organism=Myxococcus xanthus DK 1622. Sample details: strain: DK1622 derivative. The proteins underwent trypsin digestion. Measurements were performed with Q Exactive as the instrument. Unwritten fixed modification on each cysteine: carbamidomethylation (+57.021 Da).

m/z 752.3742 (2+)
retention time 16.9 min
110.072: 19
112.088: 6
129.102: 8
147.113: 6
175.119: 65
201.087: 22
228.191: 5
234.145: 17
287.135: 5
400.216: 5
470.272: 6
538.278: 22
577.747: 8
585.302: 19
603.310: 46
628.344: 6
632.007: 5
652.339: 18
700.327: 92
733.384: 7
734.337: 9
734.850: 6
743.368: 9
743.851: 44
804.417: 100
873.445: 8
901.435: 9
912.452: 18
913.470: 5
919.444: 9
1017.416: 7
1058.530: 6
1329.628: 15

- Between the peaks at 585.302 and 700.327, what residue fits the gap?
  The residue mass of asparagine (N) with deamidation is 115.027, which matches the gap of 115.025.

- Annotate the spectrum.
  y1 (175.119), y6 (733.384), y7 (804.417), y8 (919.444), y9²⁺ (538.278), y11²⁺ (652.339), b2 (201.087), b5 (585.302), b6 (700.327), b12 (1329.628), y2-NH3 (287.135), y3-NH3 (400.216), y5-H2O (628.344), y8-H2O (901.435), y9-NH3 (1058.530), precursor-H2O²⁺ (743.368), imm. R-NH3 (112.088)

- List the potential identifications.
  AEVERN[+0.9840]ASTQLER 0.99